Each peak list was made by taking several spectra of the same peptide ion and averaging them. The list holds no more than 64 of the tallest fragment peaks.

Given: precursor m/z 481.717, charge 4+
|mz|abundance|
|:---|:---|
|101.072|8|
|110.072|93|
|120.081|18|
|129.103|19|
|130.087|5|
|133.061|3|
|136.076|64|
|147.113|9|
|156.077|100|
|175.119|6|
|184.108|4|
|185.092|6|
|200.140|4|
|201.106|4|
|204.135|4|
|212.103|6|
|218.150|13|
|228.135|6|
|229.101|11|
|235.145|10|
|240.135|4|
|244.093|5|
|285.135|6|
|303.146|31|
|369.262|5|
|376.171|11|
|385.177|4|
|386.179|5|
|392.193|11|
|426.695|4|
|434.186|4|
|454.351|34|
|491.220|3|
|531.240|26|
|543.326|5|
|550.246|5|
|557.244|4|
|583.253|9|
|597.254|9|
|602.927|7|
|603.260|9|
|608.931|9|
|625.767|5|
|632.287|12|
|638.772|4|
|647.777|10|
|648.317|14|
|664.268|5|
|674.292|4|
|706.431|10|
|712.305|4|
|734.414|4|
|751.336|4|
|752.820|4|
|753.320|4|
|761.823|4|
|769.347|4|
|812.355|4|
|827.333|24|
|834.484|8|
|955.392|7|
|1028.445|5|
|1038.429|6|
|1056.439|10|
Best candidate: VYRNDYDQTHTPMFH
Confidence: near certain
Mods: none
Calculated monoisotopic mass: 1922.8370 Da
Share of listed intensity explained: 61%
Cleavages seen: 9 of 14
From protein: Phenylalanine--tRNA ligase alpha subunit (pheS, P08312)
Residues: 193-207
Order taken from the database: Y2-D5, D7-T9
Matched peaks: 101.072 Q immonium | 110.072 H immonium | 120.081 F immonium | 136.076 Y immonium | 156.077 y1 | 201.106 int. PM-CO | 229.101 int. PM | 235.145 a2 | 244.093 int. DQ | 285.135 y2-H2O | 303.146 y2 | 376.171 y6-H2O^2+ | 385.177 y6^2+ | 386.179 int. RND | 426.695 y7-H2O^2+ | 434.186 y3 | 491.220 y8-NH3^2+ | 531.240 y4 | 557.244 y9^2+ | 608.931 y14^3+ | 632.287 y5 | 638.772 y10^2+ | 648.317 b5 | 751.336 y6-H2O | 769.347 y6

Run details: The sample is from Escherichia coli. For these spectra the fragmentation method was HCD.